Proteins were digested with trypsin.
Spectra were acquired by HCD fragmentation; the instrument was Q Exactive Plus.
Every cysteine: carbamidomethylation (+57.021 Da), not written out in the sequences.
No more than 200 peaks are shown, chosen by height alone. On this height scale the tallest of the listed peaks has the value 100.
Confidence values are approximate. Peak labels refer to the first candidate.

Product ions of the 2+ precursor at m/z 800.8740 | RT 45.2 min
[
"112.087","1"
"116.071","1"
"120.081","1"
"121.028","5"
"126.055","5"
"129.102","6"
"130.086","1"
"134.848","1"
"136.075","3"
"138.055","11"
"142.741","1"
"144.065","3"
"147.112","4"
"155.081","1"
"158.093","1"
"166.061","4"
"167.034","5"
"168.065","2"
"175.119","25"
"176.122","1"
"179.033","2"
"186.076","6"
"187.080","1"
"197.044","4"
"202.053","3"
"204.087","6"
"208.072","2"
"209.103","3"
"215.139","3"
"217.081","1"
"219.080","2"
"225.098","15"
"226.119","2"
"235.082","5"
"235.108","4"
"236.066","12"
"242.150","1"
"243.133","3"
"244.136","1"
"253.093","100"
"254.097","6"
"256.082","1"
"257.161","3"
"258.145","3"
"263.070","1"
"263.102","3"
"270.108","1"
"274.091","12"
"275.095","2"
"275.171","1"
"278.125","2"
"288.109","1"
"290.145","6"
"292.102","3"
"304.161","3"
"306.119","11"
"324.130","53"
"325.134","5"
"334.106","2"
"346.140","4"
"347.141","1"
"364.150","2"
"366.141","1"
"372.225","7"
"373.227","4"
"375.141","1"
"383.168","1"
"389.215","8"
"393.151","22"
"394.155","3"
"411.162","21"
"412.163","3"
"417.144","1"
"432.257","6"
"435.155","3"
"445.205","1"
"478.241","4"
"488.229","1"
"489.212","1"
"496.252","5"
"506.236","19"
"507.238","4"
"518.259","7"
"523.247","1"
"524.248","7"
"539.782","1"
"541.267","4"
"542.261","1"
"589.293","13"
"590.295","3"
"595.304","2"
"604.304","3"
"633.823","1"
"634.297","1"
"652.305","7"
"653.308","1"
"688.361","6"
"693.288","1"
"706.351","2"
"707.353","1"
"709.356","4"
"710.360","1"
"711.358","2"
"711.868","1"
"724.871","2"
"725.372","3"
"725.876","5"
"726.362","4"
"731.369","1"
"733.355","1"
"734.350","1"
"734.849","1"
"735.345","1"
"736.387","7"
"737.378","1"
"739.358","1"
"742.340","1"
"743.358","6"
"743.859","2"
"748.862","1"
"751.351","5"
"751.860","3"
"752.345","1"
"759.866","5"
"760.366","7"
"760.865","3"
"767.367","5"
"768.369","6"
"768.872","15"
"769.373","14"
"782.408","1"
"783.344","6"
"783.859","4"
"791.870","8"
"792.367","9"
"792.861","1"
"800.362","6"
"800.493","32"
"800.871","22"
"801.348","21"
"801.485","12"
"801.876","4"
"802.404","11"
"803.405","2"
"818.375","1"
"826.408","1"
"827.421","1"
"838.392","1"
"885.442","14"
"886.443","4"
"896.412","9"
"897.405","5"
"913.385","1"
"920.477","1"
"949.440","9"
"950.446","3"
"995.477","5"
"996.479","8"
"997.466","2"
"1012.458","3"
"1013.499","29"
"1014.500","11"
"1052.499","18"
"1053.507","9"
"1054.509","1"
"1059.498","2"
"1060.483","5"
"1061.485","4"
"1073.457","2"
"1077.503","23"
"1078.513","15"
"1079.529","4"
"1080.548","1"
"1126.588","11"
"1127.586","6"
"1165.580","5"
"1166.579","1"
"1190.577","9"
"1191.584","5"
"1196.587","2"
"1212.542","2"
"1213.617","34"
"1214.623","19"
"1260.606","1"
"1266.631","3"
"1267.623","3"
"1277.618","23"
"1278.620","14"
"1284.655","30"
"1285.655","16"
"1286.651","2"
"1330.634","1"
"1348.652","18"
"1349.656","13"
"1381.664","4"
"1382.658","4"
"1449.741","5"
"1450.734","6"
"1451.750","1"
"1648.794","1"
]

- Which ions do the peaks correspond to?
  253.093 (b2), 324.130 (b3), 1213.617 (y11-CH4SO), 1284.655 (y12-CH4SO), 1013.499 (y9-CH4SO), 175.119 (y1), 1277.618 (y11), 1077.503 (y9), 393.151 (b4-H2O), 800.871 (parent^2), 411.162 (b4), 1214.623 (y11-CH4SO isotope), 506.236 (b5-H2O), 1348.652 (y12), 1285.655 (y12-CH4SO isotope), 1078.513 (y9 isotope), 768.872 (parent-CH4SO^2), 225.098 (a2), 1278.620 (y11 isotope), 769.373 (parent-CH4SO^2 isotope), 885.442 (y8-CH4SO), 589.293 (y5), 1349.656 (y12 isotope), 1126.588 (y10-CH4SO), 1014.500 (y9-CH4SO isotope), 306.119 (b3-H2O), 1190.577 (y10), 792.367 (parent-NH3^2), 949.440 (y8), 389.215 (y3), 791.870 (parent-H2O^2), 524.248 (b5), 652.305 (b6), 518.259 (y4), 254.097 (b2 isotope), 1127.586 (y10-CH4SO isotope), 743.358 (y13^2), 688.361 (y6), 290.145 (y2), 1191.584 (y10 isotope), 235.082 (b2-H2O), 325.134 (b3 isotope), 496.252 (a5), 1060.483 (y9-NH3), 886.443 (y8-CH4SO isotope), 507.238 (b5-H2O isotope), 1061.485 (y9-NH3 isotope), 209.103 (int(HA)), 394.155 (b4-H2O isotope), 590.295 (y5 isotope), 412.163 (b4 isotope), 950.446 (y8 isotope), 1012.458 (b9), 743.859 (y13^2 isotope), 1059.498 (y9-H2O), 1212.542 (b11), 1286.651 (y12-CH4SO 2nd isotope), 711.358 (y13-CH4SO^2), 653.308 (b6 isotope), 1330.634 (y12-H2O), 158.093 (y1-NH3), 383.168 (a4), 913.385 (b8), 112.087 (Imm-R-NH3), 634.297 (b6-H2O), 489.212 (int(QM[+15.9949]NV)), 176.122 (y1 isotope), 242.150 (int(IQ)), 735.345 (b7-CH4SO)

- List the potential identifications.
  DHASIQM[+15.9949]NVAEVDR
ID confidence: firm
Apparently also in the isolation window: AM[+15.9949]DTLGVEYGDKER (2+), giving 219.080 (b2), 304.161 (y2), 334.106 (b3), 432.257 (y3), 435.155 (b4), 604.304 (y5), 767.367 (y6), 896.412 (y7), 995.477 (y8), 1052.499 (y9), 1165.580 (y10), 1266.631 (y11), 1381.664 (y12)